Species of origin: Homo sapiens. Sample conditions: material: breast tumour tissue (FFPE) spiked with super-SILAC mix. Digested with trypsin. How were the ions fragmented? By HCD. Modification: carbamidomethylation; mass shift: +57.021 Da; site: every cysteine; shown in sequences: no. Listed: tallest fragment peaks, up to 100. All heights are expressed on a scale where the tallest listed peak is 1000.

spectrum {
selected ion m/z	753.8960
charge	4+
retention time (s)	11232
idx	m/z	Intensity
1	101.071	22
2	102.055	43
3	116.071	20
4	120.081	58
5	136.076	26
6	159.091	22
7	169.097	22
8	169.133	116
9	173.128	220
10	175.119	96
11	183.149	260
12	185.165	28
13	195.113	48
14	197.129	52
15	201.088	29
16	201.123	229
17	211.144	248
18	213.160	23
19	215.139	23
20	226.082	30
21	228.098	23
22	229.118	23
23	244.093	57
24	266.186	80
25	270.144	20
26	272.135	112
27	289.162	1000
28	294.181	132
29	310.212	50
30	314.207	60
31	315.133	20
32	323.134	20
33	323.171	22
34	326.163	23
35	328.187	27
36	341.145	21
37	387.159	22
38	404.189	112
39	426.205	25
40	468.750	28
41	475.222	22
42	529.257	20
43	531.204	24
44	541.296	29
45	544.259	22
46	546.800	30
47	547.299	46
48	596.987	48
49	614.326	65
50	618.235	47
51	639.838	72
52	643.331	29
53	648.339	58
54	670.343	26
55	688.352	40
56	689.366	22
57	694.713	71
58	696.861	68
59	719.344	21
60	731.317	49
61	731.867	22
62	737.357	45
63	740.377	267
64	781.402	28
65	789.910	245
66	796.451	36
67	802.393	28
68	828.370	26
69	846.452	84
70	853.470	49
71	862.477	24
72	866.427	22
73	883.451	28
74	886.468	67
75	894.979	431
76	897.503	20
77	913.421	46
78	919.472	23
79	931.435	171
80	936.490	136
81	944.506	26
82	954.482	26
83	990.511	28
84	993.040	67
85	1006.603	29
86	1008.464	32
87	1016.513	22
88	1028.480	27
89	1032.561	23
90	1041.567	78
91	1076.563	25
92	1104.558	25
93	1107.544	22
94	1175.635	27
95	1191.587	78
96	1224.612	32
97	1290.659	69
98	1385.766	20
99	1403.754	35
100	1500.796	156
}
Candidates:
1. SLLSSAENEPPVPLVSNWRPPQPIN[Deamidated]NR (confidence 0.99)
Mods: deamidation on N25
Molecular formula: C133H210N38O42
Precursor mass error: +2.8 ppm
Share of listed intensity explained: 79%
Bonds covered: 19 of 26
From protein: Carbonic anhydrase 3 (CA3, P07451)
Protein's organism: Homo sapiens
Observed mass: 3011.555 Da
Marked peaks:
- y2+, 289.162
- y15++, 894.979
- y12++, 740.377
- internal PL-CO, 183.149
- internal PL, 211.144
- y13++, 789.910
- b2+, 201.123
- a2+, 173.128
- b9+, 931.435
- y8+, 936.490
- internal PPV, 294.181
- internal PV-CO, 169.133
- y2-NH3+, 272.135
- y3+, 404.189
- y1+, 175.119
- y14++, 846.452
- y18++, 1041.567
- y10++, 639.838
- y18+++, 694.713
- y11++, 696.861
- y15-NH3++, 886.468
- y17++, 993.040
- y5+, 614.326
- b3+, 314.207
- internal PPQPIN[Deamidated], 648.339
- internal EN, 244.093
- internal PV, 197.129
- internal VPL, 310.212
- y15+++, 596.987
- internal PP, 195.113
- b9-H2O+, 913.421
- imm E, 102.055
- b7+, 688.352
- b12+, 1224.612
- y9++, 546.800
- internal EN-H2O, 226.082
- b6-H2O+, 541.296
- internal AE, 201.088
- b8+, 802.393
- y13-NH3++, 781.402
- internal LV-CO, 185.165
- y8++, 468.750
- b10+, 1028.480
- b7-H2O+, 670.343
- y16++, 944.506
- y18-H2O++, 1032.561
- y8-NH3+, 919.472
- internal LV, 213.160
- internal IN[Deamidated], 229.118
- internal PPQ, 323.171
- y3-NH3+, 387.159
- imm W, 159.091
- internal SNWR, 544.259
- imm Q, 101.071
- y12-NH3++, 731.867
- internal NEP, 341.145
- internal NEP-H2O, 323.134